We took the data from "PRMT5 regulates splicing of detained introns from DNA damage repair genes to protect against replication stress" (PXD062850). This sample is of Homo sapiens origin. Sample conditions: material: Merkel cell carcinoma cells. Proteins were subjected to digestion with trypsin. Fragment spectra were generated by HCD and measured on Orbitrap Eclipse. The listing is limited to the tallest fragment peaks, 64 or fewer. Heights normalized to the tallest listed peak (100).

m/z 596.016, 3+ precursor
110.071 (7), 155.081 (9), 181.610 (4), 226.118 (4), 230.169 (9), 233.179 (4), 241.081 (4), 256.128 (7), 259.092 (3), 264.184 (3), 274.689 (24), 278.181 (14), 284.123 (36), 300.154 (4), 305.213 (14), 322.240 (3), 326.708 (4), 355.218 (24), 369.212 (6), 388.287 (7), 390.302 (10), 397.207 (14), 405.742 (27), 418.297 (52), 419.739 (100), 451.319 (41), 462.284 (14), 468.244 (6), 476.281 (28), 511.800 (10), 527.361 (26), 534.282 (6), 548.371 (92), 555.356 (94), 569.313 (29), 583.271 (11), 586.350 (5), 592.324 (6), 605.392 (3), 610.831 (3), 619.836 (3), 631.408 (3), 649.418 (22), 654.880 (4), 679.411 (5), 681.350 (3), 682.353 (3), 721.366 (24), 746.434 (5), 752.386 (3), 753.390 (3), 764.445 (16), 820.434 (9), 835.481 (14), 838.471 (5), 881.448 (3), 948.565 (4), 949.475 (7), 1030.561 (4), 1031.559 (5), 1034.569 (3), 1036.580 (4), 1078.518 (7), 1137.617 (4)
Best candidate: [TMTpro]-LHPGELADTPK[TMTpro]
Probability correct: 99%
PTMs: a TMTpro tag on the N-terminus and a TMTpro tag on K11 | Matched intensity: 78% | Backbone bonds with an ion: 10 of 10 | Precursor neutral mass: 1785.026 Da | Stretches of unproven order: none
Peak assignments:
* 110.071 = immonium H
* 155.081 = int PG
* 274.689 = y2++
* 278.181 = b2++
* 284.123 = int PGE
* 300.154 = int GEL
* 305.213 = intact tag
* 326.708 = b3++
* 355.218 = b4++
* 390.302 = a1
* 397.207 = int PGEL
* 418.297 = b1
* 419.739 = b5++
* 451.319 = y1
* 468.244 = int PGELA
* 476.281 = b6++
* 511.800 = b7++
* 527.361 = a2
* 548.371 = y2
* 555.356 = b2
* 569.313 = b8++
* 583.271 = int PGELAD
* 610.831 = b9-H2O++
* 619.836 = b9++
* 631.408 = y3-H2O
* 649.418 = y3
* 746.434 = y4-H2O
* 764.445 = y4
* 835.481 = y5
* 838.471 = b5
* 948.565 = y6
* 1137.617 = b8